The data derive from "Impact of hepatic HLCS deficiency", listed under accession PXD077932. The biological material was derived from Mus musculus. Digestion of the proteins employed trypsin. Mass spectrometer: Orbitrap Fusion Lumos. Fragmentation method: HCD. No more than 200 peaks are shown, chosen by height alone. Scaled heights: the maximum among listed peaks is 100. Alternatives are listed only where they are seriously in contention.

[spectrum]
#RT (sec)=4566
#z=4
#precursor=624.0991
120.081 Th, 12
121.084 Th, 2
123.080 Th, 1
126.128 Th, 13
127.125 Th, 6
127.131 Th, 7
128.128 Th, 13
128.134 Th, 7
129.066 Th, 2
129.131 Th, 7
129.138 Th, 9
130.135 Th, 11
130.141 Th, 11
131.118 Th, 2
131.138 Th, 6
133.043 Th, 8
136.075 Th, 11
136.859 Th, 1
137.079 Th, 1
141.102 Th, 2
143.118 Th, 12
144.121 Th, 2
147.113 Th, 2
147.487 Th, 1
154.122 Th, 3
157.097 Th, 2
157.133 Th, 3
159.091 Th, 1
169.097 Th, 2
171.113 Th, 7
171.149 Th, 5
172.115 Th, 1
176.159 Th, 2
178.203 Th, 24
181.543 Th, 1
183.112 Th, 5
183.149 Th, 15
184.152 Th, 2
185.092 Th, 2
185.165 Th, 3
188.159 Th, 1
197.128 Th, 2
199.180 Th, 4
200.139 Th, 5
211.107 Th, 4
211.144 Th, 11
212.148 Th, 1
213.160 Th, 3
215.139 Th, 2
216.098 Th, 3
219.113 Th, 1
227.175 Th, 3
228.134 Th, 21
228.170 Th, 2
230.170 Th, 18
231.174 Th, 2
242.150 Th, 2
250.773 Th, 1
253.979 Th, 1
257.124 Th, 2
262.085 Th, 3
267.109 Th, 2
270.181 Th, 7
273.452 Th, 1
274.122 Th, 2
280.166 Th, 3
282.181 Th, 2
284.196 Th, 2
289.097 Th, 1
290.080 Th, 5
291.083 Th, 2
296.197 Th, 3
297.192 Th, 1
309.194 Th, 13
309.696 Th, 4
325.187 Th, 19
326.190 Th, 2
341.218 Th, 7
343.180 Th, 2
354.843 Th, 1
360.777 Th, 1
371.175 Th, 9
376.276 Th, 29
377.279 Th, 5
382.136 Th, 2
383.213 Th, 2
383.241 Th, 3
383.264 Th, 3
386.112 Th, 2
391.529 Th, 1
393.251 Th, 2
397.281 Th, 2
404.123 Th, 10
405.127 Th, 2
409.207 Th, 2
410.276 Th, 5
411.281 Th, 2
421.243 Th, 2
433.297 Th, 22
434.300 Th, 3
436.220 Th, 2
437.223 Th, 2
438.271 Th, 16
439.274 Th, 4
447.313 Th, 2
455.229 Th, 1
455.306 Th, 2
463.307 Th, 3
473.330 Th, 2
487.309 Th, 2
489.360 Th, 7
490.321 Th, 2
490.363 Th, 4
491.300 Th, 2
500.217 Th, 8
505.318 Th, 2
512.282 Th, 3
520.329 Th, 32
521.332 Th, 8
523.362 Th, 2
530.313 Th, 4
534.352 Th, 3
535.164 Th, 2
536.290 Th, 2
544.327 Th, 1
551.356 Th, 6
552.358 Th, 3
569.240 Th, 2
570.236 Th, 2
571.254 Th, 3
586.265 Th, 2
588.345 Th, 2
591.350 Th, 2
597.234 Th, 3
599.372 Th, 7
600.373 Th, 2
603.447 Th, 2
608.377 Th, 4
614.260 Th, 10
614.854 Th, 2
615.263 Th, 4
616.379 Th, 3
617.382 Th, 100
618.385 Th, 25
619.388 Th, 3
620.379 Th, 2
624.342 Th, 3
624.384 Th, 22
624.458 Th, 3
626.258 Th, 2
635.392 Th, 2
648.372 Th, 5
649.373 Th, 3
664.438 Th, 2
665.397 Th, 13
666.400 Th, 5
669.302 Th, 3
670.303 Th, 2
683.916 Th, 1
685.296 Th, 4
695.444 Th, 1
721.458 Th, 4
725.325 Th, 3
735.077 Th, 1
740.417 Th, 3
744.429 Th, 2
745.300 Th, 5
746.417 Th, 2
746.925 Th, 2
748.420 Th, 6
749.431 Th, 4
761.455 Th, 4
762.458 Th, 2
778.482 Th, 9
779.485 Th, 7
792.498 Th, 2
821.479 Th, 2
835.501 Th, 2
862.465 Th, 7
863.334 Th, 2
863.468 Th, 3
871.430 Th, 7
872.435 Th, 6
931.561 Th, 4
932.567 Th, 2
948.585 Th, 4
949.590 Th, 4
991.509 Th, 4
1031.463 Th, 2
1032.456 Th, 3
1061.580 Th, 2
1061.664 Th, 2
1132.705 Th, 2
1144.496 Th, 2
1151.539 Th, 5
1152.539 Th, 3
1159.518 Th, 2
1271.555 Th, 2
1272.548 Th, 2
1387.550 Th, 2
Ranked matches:
* LNLPINIIGLAPLC[Carbamidomethyl]ENMPSGK[TMT6plex] (0.99)
Calculated mass: 2492.3698 Da
Error: -1.0 ppm
Explained intensity: 70%
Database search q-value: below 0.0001
Protein: Cytosol aminopeptidase (Lap3, Q9CPY7)
Protein positions: 322-342
Organism: Mus musculus
Residues whose order the peaks leave open: L1-N2, I8-G9, P12-L13
Fragment annotation:
- 376.28: y1
- 433.30: y2
- 520.33: y3
- 617.38: y4
- 309.19: y4^2
- 748.42: y5
- 862.47: y6
- 991.51: y7
- 1151.54: y8
- 228.13: b2
- 341.22: b3
- 438.27: b4
- 551.36: b5
- 665.40: b6
- 778.48: b7
- 948.59: b9
- 1061.66: b10
- 1132.71: b11
- 599.37: y4-H2O
- 211.11: b2-NH3
- 421.24: b4-NH3
- 648.37: b6-NH3
- 761.46: b7-NH3
- 931.56: b9-NH3
- 200.14: a2
- 410.28: a4
- 523.36: a5
- 141.10: internal AP-CO
- 143.12: internal IG-CO
- 157.10: internal PS-CO
- 169.10: internal AP
- 171.11: internal IG
- 183.15: internal LP-CO
- 185.09: internal PS
- 199.18: internal II-CO
- 211.14: internal LP
- 227.18: internal II
- 242.15: internal GLA
- 262.09: internal C[Carbamidomethyl]E-CO
- 274.12: internal LC[Carbamidomethyl]
- 282.18: internal LAP
- 284.20: internal IIG
- 290.08: internal C[Carbamidomethyl]E
- 325.19: internal NLP
- 371.18: internal PLC[Carbamidomethyl]
- 386.11: internal C[Carbamidomethyl]EN-H2O
- 397.28: internal IIGL
- 404.12: internal C[Carbamidomethyl]EN
- 500.22: internal PLC[Carbamidomethyl]E
- 535.16: internal C[Carbamidomethyl]ENM
- 608.38: internal PINIIG
- 614.26: internal PLC[Carbamidomethyl]EN
- 745.30: internal PLC[Carbamidomethyl]ENM
- 133.04: immonium C(cam)
- 230.17: whole tag
- 126.13: tag reporter
- 127.13: tag reporter
- 127.13: tag reporter
- 128.13: tag reporter
- 128.13: tag reporter
- 129.13: tag reporter
- 129.14: tag reporter
- 130.14: tag reporter
- 130.14: tag reporter
- 131.14: tag reporter
- 144.12: internal IG-CO+i
- 172.12: internal IG+i
- 184.15: internal LP-CO+i
- 212.15: internal LP+i
- 231.17: whole tag+i
- 291.08: internal C[Carbamidomethyl]E+i
- 309.70: y4^2+i
- 326.19: internal NLP+i
- 377.28: y1+i
- 405.13: internal C[Carbamidomethyl]EN+i
- 411.28: a4+i
- 434.30: y2+i
- 439.27: b4+i
- 521.33: y3+i
- 552.36: b5+i
- 600.37: y4-H2O+i
- 615.26: internal PLC[Carbamidomethyl]EN+i
- 618.39: y4+i
- 619.39: y4+2i
- 649.37: b6-NH3+i
- 666.40: b6+i
- 749.43: y5+i
- 762.46: b7-NH3+i
- 779.49: b7+i
- 863.47: y6+i
- 932.57: b9-NH3+i
- 949.59: b9+i
- 1152.54: y8+i